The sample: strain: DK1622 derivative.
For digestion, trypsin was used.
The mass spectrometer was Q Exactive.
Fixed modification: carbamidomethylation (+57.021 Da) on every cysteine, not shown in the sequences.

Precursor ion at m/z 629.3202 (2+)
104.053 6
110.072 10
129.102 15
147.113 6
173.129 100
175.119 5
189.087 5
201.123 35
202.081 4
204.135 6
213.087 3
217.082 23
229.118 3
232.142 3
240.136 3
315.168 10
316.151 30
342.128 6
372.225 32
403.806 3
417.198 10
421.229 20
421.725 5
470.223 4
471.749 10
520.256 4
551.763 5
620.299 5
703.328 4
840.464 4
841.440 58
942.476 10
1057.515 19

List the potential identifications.
- SLDTPN[Deamidated]EKPAGK | 0.90

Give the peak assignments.
129.102: y1-H2O
147.113: y1
173.129: a2
189.087: int. DT-CO
201.123: b2
204.135: y2
213.087: int. PN[Deamidated]
217.082: int. DT
229.118: int. LD
316.151: b3
342.128: int. PN[Deamidated]E
372.225: y4
417.198: b4
421.229: y8²⁺
470.223: int. PN[Deamidated]EK
471.749: y9²⁺
520.256: y10-H2O²⁺
841.440: y8
1057.515: y10